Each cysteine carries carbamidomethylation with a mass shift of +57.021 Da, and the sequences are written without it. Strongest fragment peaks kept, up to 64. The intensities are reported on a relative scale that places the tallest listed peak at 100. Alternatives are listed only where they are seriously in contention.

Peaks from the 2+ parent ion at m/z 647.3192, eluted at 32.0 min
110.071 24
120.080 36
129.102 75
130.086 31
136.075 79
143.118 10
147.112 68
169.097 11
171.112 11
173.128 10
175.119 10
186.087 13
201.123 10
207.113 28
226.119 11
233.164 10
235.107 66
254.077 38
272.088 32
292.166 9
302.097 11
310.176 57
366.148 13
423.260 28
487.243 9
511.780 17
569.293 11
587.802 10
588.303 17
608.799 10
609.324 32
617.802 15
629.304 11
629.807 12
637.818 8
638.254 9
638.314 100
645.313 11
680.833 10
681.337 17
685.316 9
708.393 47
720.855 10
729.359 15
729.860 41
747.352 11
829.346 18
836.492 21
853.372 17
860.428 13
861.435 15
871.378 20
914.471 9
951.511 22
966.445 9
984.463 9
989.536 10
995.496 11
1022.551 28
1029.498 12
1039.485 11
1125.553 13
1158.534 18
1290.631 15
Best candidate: (ac)-NDADKVADIYK, strong
Modifications: acetylation on the N-terminus | Elemental formula: C56H88N14O21 | Explained intensity: 57% | Measured neutral mass: 1292.624 Da
Ions assigned:
y_1 +K: 147.112
y_2 +Y: 310.176
y_3 +I: 423.260
y_5 +AD: 609.324
y_6 +V: 708.393
y_7 +K: 836.492
y_8 +D: 951.511
y_9 +A: 1022.551
y_9++: 511.780
y_10++ +D: 569.293
b_2 +(ac)-ND: 272.088
b_6: 685.316
b_8 +AD: 871.378
b_9 +I: 984.463
y_1-H2O: 129.102
y_1-NH3: 130.086
y_2-H2O: 292.166
b_2-H2O: 254.077
b_8-H2O: 853.372
b_9-H2O: 966.445
p-H2O++: 638.314
internal VA-CO: 143.118
internal VA: 171.112
internal DAD: 302.097
Imm-Y: 136.075

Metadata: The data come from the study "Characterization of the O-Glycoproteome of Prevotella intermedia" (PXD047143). Sample origin: Prevotella intermedia ATCC 25611 = DSM 20706. Sample details: strain: ATCC 25611. Proteins were cut into peptides with trypsin. The spectra were recorded on Orbitrap Fusion Lumos.